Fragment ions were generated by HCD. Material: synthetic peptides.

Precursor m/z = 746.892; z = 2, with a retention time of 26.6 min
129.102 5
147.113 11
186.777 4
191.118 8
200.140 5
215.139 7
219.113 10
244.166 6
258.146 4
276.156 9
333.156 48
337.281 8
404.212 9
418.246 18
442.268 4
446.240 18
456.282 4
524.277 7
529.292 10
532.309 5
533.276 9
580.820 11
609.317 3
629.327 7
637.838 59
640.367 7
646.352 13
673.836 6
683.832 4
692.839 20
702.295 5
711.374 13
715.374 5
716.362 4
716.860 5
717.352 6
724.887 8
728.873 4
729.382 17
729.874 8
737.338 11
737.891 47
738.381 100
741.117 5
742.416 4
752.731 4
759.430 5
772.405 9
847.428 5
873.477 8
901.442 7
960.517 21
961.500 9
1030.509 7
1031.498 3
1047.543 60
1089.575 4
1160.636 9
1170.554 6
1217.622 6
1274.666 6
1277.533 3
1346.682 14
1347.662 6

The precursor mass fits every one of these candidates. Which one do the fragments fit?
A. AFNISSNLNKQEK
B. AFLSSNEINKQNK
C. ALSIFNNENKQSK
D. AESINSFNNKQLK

A: AFNISSNLNKQEK. Compare the matched b and y ions: 25 for A, 8 for B, 7 for C and 4 for D.

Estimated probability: 0.99
Assigned peaks: [(147.113, "y1"), (276.156, "y2"), (404.212, "y3"), (532.309, "y4"), (646.352, "y5"), (759.430, "y6"), (873.477, "y7"), (960.517, "y8"), (1047.543, "y9"), (524.277, "y9^2"), (1160.636, "y10"), (580.820, "y10^2"), (1274.666, "y11"), (637.838, "y11^2"), (711.374, "y12^2"), (219.113, "b2"), (333.156, "b3"), (446.240, "b4"), (533.276, "b5"), (847.428, "b8"), (1089.575, "b10"), (1217.622, "b11"), (609.317, "b11^2"), (1346.682, "b12"), (673.836, "b12^2"), (129.102, "y1-H2O"), (258.146, "y2-H2O"), (629.327, "y5-NH3"), (742.416, "y6-NH3"), (1030.509, "y9-NH3"), (191.118, "a2"), (418.246, "a4"), (737.891, "precursor-H2O^2"), (738.381, "precursor-NH3^2")]